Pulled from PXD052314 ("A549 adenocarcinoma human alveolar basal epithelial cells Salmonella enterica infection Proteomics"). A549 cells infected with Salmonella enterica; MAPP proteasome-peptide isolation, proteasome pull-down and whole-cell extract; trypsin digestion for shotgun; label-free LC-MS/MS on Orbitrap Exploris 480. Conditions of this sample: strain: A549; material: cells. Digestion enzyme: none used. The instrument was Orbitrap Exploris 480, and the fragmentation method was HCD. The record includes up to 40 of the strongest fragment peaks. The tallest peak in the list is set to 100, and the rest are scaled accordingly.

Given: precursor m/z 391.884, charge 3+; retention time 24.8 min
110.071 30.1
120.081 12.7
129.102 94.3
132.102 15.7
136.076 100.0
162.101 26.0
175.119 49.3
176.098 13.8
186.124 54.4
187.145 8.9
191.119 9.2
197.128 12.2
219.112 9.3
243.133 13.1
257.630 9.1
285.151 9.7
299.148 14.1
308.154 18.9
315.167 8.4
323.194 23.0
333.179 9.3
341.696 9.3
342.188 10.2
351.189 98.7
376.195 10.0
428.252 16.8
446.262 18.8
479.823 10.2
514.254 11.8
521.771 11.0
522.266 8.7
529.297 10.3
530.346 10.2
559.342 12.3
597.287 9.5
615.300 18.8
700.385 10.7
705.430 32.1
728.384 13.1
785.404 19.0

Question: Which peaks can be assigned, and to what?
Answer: 110.071 immonium H, 132.102 y1, 136.076 immonium Y, 176.098 b3^2, 186.124 int(GK), 243.133 y2-H2O, 257.630 b4^2, 299.148 b5-H2O^2, 308.154 b5^2, 315.167 int(GKE), 323.194 a3, 333.179 b3-H2O, 351.189 b3, 428.252 y4-H2O, 446.262 y4, 514.254 b4, 521.771 b9^2, 559.342 y5, 597.287 b5-H2O, 615.300 b5, 700.385 a6, 728.384 b6, 785.404 b7

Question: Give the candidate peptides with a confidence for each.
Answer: RGHYTIGKEI
Certainty: confident, 99%

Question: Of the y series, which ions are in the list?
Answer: y1, y4 and y5.